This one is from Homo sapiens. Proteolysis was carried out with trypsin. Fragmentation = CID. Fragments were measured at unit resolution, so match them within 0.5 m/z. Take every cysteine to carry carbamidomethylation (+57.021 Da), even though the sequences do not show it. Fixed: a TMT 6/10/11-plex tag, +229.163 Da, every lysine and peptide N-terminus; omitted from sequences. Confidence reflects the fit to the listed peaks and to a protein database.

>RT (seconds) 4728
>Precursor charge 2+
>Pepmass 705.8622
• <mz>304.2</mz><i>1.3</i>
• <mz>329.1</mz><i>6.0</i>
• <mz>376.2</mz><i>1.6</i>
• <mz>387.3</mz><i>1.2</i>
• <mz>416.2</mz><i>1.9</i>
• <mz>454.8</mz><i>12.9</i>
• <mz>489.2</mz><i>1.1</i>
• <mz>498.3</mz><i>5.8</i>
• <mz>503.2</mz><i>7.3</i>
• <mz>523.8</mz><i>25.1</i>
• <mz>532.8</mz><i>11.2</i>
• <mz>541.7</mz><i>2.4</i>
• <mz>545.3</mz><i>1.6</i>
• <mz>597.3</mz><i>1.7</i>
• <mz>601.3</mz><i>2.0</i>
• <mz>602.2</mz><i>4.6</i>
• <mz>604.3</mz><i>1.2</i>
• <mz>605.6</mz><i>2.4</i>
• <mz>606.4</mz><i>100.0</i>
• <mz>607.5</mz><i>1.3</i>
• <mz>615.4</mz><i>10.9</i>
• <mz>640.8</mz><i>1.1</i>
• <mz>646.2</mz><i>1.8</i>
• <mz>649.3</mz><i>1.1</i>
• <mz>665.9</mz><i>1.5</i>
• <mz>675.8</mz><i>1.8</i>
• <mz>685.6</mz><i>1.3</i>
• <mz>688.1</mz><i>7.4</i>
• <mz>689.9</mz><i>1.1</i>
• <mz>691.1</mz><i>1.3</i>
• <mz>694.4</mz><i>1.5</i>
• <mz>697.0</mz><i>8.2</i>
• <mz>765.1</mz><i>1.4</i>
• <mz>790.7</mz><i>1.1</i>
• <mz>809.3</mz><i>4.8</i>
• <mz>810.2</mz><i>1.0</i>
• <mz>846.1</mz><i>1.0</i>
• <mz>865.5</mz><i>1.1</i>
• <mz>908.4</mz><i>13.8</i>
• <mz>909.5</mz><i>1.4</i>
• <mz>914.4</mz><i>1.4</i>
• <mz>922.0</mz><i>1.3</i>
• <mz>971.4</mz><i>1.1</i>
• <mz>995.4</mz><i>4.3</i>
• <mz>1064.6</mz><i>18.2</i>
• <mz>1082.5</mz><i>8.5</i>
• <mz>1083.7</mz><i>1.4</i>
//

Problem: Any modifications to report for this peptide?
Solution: None to report.

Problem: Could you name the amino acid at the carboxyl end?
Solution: Y, tyrosine.

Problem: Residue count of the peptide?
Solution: Residue count: 10.

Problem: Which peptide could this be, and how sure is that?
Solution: AIMTYVSSFY
Assignment confidence: 0.99

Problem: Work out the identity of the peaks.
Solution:
329.1,y2
503.2,y4
602.2,y5
697.0,prec-H2O++
809.3,b5
810.2,b5 isotope
908.4,b6
909.5,b6 isotope
995.4,b7
1064.6,b8-H2O
1082.5,b8
1083.7,b8 isotope

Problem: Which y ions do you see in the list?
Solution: y2, y4 and y5.